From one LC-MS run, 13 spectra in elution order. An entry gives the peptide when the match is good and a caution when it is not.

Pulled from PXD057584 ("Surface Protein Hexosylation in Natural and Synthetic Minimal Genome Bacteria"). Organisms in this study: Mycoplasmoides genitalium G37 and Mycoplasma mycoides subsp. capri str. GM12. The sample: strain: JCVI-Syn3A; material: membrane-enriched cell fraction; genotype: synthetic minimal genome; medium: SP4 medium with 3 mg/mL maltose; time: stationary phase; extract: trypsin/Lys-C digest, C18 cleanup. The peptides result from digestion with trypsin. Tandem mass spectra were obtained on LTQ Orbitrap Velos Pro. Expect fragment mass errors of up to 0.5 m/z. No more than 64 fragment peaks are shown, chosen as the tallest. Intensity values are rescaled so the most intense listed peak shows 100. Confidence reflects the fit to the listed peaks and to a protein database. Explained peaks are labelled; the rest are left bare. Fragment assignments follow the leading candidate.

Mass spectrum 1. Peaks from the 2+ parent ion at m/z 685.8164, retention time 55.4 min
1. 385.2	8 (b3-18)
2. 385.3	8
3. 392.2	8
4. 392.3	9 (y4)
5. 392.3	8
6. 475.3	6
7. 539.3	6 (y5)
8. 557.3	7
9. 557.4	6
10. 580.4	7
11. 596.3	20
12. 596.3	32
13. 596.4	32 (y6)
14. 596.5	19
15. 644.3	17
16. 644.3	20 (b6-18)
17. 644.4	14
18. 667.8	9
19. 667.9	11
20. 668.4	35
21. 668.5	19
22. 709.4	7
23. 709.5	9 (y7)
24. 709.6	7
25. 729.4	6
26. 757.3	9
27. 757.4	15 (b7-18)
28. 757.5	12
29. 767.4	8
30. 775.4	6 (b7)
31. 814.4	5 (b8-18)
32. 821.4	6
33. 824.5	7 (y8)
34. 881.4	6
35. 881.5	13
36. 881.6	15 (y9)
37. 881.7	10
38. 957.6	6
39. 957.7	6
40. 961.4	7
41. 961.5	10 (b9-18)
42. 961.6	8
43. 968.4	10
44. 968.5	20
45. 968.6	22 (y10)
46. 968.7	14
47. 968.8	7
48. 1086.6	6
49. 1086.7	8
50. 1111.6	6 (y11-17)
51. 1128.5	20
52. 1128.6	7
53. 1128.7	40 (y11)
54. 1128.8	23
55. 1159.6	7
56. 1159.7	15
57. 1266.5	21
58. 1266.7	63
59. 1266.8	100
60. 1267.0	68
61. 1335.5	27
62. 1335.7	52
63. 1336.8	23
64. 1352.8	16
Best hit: ELC(cam)SGDIGFSSAK
Confidence in the match: high, 90%
Modifications: carbamidomethylation on C3
Calculated monoisotopic mass: 1369.6184 Da
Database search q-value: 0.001
Order not shown by the fragments: E1-L2, S10-K13

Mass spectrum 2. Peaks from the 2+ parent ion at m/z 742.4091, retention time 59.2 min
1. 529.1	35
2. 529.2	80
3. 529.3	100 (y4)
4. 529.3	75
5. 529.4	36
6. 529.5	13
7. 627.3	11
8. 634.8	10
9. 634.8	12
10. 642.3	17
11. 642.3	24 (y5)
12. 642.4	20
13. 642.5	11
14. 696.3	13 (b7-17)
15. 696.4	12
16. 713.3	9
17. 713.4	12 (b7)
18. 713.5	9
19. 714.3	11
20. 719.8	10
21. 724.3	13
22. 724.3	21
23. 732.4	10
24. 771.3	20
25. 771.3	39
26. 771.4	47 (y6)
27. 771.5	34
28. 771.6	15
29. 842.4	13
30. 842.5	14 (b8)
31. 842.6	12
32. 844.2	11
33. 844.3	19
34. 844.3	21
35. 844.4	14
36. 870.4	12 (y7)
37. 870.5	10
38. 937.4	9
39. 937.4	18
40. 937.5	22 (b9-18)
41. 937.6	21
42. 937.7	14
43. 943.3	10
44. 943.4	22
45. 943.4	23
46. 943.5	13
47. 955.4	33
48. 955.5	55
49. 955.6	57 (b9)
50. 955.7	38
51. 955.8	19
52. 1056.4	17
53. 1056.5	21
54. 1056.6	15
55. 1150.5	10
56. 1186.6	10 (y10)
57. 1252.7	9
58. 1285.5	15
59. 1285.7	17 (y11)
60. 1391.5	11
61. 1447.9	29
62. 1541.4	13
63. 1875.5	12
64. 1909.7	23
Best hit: VVVTNTVEIPQER
Confidence in the match: very high, 99%
Modifications: none
Calculated monoisotopic mass: 1482.8042 Da
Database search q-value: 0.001
Order not shown by the fragments: T4-T6, P10-R13

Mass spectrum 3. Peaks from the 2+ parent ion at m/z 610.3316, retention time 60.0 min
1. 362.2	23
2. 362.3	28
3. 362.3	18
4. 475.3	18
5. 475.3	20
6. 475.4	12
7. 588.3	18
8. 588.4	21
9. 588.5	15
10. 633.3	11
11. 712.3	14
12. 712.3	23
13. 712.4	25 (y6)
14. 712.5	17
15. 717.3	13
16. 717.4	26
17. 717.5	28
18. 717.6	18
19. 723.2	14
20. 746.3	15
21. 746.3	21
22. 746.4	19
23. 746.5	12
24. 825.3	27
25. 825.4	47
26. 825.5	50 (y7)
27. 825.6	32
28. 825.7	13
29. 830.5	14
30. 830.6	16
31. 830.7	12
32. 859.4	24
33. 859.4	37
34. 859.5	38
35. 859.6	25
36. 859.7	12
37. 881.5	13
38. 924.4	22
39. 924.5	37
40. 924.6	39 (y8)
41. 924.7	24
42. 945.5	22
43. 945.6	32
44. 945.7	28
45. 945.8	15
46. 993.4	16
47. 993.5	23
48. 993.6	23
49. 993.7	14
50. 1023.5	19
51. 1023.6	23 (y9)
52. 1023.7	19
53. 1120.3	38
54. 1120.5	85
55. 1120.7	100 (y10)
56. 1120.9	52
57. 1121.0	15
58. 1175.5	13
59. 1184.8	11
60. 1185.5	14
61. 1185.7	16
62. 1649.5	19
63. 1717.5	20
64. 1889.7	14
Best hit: VPVVITAYDDK
Confidence in the match: moderate, 65%

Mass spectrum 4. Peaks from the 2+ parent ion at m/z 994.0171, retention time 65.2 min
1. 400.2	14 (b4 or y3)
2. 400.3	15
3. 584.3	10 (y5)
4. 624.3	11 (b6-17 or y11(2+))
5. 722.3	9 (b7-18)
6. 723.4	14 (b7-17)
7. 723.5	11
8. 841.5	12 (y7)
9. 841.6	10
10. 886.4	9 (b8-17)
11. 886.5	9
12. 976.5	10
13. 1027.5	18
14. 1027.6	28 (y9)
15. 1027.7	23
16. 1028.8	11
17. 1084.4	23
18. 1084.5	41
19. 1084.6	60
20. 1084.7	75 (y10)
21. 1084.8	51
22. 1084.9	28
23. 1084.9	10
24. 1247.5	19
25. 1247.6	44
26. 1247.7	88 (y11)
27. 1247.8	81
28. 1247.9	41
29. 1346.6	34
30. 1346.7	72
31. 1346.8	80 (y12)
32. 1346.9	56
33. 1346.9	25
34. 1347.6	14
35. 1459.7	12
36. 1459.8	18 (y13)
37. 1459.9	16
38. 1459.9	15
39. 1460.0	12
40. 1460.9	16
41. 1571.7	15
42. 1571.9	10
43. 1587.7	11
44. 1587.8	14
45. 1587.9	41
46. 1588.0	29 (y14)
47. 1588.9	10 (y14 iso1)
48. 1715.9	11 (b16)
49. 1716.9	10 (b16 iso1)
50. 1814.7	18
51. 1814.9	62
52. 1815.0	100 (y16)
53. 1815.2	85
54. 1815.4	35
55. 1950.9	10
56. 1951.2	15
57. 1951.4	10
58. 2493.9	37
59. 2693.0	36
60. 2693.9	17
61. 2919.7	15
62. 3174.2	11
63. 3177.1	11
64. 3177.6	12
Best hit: GN(deam)NIQIVYGGEQEAIKPR
Confidence in the match: moderate, 80%
Other contenders: GNN(deam)IQIVYGGEQEAIKPR [very low, 15%]
Localization is not certain.

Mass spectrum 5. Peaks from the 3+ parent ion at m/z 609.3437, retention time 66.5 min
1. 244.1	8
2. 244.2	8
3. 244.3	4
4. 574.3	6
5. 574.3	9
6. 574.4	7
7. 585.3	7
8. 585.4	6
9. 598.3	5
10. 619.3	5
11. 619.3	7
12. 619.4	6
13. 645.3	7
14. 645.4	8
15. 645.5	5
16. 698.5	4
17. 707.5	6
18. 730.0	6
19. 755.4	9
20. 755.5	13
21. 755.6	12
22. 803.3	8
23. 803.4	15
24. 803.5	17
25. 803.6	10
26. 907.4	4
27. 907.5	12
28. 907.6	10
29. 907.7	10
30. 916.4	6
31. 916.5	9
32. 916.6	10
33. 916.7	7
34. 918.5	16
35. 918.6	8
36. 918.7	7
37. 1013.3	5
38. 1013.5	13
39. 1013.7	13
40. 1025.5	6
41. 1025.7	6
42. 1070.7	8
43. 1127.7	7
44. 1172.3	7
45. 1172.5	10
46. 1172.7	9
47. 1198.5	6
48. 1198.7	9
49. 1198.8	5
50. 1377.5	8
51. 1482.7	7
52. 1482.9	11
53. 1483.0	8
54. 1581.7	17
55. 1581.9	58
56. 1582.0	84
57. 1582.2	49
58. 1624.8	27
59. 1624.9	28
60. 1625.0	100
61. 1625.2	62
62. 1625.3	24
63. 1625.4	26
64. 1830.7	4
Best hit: unknown

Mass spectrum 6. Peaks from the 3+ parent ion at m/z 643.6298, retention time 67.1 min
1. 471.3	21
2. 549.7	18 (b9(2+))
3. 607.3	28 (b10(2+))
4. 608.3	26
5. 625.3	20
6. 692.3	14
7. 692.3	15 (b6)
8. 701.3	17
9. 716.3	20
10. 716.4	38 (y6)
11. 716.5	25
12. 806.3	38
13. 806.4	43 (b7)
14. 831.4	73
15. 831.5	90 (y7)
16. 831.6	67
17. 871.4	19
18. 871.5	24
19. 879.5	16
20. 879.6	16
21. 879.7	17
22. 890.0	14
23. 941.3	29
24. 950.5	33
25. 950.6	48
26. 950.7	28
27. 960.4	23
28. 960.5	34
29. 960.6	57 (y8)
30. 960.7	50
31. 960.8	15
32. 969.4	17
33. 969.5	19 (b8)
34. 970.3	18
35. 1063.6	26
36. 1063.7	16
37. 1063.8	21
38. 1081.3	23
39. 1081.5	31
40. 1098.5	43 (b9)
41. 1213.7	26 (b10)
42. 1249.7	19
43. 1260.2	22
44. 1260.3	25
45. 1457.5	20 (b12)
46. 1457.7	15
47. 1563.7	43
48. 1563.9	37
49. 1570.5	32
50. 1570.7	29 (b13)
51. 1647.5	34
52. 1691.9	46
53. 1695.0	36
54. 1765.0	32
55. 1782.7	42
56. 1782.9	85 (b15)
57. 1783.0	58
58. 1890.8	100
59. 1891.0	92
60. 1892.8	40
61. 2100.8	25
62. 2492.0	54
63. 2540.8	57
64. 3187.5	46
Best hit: KN(deam)FDADNYEDDEILVK
Confidence in the match: moderate, 80%
Other contenders: KNFDADN(deam)YEDDEILVK [very low, 15%]
Localization is not certain.

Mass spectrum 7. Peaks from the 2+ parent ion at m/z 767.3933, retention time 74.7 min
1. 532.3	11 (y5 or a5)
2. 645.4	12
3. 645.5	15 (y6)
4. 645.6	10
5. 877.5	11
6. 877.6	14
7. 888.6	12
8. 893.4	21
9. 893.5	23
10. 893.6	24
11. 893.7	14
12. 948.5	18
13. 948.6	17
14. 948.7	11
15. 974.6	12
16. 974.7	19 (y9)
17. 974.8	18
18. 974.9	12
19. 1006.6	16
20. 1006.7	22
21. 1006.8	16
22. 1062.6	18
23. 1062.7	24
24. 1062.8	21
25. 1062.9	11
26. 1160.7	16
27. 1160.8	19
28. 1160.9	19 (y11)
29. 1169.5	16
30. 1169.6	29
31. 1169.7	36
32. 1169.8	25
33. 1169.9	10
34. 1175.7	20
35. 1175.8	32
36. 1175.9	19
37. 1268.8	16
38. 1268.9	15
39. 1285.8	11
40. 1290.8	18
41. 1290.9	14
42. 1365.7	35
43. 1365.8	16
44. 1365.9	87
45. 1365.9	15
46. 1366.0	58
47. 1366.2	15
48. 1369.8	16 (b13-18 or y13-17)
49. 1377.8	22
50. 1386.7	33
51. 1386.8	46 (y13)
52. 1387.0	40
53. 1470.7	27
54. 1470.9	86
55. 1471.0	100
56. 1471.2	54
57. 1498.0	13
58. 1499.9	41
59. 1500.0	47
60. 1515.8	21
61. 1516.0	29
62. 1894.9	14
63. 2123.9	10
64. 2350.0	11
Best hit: FPEGESEIIQSVAK
Confidence in the match: low, 55%

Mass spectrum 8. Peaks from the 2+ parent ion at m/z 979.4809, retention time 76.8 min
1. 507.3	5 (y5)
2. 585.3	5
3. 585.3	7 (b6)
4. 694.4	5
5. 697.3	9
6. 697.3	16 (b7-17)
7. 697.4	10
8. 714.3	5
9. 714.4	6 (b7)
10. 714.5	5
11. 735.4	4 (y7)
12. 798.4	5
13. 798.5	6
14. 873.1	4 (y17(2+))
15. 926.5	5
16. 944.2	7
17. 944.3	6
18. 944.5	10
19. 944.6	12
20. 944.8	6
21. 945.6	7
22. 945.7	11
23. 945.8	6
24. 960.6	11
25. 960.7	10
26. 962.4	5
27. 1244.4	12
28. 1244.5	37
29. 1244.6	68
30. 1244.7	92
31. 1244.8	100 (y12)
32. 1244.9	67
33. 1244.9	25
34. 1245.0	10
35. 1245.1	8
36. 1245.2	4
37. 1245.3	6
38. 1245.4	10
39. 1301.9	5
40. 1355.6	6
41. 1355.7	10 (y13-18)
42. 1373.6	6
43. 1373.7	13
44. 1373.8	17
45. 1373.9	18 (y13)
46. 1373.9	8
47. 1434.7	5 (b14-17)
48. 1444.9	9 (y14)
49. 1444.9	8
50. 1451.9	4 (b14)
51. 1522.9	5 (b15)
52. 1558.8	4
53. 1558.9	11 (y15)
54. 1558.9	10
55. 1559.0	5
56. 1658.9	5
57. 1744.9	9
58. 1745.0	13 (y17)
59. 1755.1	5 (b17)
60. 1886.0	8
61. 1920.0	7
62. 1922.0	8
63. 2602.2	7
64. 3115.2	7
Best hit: (cam)-GVSVNAEPSDPIDIATMGK
Confidence in the match: moderate, 65%

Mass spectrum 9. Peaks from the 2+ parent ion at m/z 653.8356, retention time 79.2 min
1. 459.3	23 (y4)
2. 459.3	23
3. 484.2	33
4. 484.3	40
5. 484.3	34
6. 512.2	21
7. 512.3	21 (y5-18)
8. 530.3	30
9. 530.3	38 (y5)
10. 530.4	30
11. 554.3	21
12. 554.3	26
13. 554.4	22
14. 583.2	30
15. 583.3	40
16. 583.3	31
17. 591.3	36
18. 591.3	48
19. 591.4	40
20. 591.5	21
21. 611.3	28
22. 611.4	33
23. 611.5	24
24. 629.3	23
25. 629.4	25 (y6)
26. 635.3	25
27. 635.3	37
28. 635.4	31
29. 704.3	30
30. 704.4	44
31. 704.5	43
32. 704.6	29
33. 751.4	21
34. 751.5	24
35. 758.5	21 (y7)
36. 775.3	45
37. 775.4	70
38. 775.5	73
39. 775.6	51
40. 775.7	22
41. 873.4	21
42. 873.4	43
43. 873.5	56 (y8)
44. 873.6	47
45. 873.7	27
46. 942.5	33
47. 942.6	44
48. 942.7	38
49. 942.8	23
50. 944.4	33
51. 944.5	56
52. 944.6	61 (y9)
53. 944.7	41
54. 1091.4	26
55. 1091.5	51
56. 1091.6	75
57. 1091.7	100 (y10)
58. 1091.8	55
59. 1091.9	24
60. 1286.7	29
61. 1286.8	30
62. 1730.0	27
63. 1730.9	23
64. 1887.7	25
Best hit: TNFADEVAAQLK
Confidence in the match: high, 90%
Modifications: none
Calculated monoisotopic mass: 1305.6565 Da
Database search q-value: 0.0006
Order not shown by the fragments: T1-N2, A9-K12

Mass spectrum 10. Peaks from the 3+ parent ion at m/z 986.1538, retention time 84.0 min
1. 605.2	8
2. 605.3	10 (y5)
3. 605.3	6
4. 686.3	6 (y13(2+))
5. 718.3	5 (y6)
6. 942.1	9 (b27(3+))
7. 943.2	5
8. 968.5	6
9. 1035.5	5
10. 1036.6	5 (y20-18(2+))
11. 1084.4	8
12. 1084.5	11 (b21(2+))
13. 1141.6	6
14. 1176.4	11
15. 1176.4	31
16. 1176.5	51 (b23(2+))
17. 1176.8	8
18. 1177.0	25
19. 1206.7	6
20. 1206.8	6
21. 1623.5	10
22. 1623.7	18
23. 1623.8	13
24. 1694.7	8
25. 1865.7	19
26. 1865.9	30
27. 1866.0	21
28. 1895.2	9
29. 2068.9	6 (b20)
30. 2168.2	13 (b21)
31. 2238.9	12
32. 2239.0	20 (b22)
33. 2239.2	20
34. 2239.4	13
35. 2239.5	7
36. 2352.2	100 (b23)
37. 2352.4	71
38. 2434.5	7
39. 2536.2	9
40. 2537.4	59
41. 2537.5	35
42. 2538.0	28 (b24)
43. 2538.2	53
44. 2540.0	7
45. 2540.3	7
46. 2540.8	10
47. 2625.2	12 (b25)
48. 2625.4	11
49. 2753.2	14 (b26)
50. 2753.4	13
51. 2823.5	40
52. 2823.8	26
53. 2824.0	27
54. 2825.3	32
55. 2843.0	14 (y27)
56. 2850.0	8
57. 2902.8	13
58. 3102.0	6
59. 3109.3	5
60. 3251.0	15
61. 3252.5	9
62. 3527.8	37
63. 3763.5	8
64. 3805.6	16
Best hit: LNVKPESVQAYVAGEHGDSSVAIWSQAN
Confidence in the match: low, 45%

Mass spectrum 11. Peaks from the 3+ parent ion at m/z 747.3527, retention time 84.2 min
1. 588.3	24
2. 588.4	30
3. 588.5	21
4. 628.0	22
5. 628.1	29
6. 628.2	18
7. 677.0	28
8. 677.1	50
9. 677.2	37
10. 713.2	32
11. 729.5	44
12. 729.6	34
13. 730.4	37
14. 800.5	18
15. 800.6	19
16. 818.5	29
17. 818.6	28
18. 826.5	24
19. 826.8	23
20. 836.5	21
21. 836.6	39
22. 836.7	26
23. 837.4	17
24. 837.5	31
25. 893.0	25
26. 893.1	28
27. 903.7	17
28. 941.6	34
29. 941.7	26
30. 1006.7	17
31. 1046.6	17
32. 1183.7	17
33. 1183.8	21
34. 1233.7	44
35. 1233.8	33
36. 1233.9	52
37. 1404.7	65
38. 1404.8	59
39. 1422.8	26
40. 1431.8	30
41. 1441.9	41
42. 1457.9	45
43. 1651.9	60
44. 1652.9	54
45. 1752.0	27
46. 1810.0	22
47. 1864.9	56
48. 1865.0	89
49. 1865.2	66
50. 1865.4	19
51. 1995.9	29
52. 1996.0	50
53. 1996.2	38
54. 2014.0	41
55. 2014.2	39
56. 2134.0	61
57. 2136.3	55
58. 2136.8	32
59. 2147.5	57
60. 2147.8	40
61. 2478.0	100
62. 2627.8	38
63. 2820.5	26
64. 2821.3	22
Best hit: not identified

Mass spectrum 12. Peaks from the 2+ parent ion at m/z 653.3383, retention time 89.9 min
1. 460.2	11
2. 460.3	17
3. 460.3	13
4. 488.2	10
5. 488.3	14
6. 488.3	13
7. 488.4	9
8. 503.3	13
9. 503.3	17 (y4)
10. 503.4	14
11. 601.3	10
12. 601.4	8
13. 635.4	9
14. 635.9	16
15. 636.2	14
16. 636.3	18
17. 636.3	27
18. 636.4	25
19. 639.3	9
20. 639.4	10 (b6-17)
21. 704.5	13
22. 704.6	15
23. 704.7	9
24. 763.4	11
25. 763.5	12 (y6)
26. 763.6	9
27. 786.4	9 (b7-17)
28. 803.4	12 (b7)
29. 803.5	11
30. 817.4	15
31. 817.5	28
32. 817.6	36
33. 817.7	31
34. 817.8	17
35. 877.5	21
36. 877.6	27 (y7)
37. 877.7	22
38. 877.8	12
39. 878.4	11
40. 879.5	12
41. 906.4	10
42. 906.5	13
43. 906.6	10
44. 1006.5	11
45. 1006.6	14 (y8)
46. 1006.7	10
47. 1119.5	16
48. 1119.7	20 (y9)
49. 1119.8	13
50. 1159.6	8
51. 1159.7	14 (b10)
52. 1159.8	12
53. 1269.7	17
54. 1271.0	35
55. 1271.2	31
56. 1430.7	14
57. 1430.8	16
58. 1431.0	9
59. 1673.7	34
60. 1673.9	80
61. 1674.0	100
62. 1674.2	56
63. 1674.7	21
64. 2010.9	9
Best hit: ADLENLFNLEK
Confidence in the match: high, 90%
Modifications: none
Calculated monoisotopic mass: 1304.6612 Da
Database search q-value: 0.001
Order not shown by the fragments: A1-D2, L6-F7, N8-E10

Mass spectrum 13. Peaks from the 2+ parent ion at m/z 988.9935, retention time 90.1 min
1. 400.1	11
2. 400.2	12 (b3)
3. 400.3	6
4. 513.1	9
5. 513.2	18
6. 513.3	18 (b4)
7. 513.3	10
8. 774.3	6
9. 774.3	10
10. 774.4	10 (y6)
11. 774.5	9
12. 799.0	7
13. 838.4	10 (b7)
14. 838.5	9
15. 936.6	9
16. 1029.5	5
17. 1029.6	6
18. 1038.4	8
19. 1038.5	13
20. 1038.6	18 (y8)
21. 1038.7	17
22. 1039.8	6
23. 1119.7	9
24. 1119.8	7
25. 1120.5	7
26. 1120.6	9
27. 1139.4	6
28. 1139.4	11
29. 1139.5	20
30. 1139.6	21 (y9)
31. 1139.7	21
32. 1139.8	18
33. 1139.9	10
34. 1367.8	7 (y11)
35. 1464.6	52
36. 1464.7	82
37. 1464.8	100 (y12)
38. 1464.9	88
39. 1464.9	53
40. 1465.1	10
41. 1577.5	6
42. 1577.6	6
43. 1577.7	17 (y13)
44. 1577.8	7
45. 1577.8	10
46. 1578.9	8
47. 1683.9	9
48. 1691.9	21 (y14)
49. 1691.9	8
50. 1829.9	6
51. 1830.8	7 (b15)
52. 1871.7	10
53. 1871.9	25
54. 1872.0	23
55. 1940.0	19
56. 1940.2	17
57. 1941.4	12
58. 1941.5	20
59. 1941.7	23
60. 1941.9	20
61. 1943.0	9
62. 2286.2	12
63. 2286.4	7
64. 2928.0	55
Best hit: (cam)-DLNLPDITTYEQLEQK
Confidence in the match: low, 40%